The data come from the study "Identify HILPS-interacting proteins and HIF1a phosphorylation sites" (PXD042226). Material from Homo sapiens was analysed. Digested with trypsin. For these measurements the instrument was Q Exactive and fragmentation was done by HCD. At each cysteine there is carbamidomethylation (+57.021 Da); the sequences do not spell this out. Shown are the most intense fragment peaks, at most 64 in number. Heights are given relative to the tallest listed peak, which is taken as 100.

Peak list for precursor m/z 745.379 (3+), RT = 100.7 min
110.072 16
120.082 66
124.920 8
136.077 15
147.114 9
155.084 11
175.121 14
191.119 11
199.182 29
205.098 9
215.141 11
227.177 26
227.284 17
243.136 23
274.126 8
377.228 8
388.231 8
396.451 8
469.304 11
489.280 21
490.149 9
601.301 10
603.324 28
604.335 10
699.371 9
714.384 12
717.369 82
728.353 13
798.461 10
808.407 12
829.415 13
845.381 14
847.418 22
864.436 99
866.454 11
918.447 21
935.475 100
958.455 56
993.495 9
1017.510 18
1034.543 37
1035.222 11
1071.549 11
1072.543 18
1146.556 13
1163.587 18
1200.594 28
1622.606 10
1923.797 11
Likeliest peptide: none found
Neutral mass: 2233.115 Da